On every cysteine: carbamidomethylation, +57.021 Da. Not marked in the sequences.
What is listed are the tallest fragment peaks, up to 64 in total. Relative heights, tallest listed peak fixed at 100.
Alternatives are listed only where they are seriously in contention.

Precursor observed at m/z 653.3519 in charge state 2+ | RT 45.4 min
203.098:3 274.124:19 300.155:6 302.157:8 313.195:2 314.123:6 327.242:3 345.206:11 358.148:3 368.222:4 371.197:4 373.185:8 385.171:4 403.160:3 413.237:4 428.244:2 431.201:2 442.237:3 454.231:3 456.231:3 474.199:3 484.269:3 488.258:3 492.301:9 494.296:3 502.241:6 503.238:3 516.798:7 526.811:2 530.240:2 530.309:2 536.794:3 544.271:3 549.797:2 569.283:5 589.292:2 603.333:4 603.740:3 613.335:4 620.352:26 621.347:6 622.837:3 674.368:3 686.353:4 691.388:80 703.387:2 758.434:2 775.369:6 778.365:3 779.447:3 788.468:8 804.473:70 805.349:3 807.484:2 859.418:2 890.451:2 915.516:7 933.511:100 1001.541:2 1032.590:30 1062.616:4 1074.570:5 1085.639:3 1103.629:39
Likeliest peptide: AMAVELAQFGIR - 99%
Modified residues: none | Formula: C58H96N16O16S | Theoretical neutral mass: 1304.6911 Da | Precursor mass error: -1.4 ppm | Explained intensity: 71% | Bonds covered: 7 of 11 | Protein match: NAD(P)-dependent dehydrogenase, short-chain alcohol dehydrogenase family (SAMN05444388_12216, A0A1M5W1U9) | Position in protein: 161-172 | Protein's organism: Flavobacterium johnsoniae | Neutral mass: 1304.689 Da
Identified fragments:
203.098 3 none
274.124 19 b3
300.155 6 internal-AVE
302.157 8 none
313.195 2 none
314.123 6 none
327.242 3 none
345.206 11 none
358.148 3 none
368.222 4 none
371.197 4 none
373.185 8 b4
385.171 4 none
403.160 3 none
413.237 4 none
428.244 2 none
431.201 2 none
442.237 3 none
454.231 3 none
456.231 3 none
474.199 3 none
484.269 3 none
488.258 3 none
492.301 9 y4
494.296 3 none
502.241 6 b5
503.238 3 none
516.798 7 y9 2+
526.811 2 none
530.240 2 none
530.309 2 none
536.794 3 none
544.271 3 none
549.797 2 none
569.283 5 none
589.292 2 none
603.333 4 y5-NH3
603.740 3 none
613.335 4 none
620.352 26 y5
621.347 6 none
622.837 3 none
674.368 3 y6-NH3
686.353 4 b7
691.388 80 y6
703.387 2 none
758.434 2 none
775.369 6 none
778.365 3 none
779.447 3 none
788.468 8 none
804.473 70 y7
805.349 3 none
807.484 2 none
859.418 2 none
890.451 2 none
915.516 7 y8-H2O
933.511 100 y8
1001.541 2 none
1032.590 30 y9
1062.616 4 none
1074.570 5 none
1085.639 3 none
1103.629 39 y10

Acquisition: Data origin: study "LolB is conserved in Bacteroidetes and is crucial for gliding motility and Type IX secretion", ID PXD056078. Sample: Flavobacterium johnsoniae. Protease used: trypsin. The experiment used timsTOF Pro as its mass spectrometer.